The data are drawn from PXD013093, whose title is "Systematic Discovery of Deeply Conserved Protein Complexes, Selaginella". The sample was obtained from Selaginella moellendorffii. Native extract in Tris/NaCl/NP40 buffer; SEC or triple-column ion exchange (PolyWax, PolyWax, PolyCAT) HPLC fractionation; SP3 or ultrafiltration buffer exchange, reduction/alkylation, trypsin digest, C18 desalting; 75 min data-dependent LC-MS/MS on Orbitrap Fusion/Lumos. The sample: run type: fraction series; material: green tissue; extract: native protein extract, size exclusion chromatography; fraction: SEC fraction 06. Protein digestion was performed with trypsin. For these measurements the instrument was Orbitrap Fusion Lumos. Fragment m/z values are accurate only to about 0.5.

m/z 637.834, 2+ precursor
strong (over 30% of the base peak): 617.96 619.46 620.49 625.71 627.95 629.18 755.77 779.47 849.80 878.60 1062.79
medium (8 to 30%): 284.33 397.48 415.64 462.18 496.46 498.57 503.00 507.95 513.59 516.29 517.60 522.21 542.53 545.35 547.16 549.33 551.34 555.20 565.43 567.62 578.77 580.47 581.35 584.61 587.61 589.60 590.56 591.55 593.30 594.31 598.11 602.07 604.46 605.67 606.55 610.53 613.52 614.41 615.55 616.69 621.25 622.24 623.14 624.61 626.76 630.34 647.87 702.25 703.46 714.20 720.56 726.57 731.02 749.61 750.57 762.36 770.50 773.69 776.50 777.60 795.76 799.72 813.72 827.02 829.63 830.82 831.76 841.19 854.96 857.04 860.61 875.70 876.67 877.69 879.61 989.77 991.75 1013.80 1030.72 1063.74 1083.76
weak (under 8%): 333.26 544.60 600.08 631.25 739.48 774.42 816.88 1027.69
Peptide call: LVALEEASEASR
Match probability: 0.99
Matched intensity: 26% | Cleavages seen: 9 of 11 | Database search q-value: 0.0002 | Precursor neutral mass: 1273.653 Da
What each peak is: b3 284.33 | y3 333.26 | b4 397.48 | a5 498.57 | y5 549.33 | y6 620.49 | precursor-H2O^2+ 629.18 | b7 726.57 | y7 749.61 | y7 iso1 750.57 | b8 813.72 | y8 878.60 | y8 iso1 879.61 | y9 991.75 | b10 1013.80 | y10 1062.79 | y10 iso1 1063.74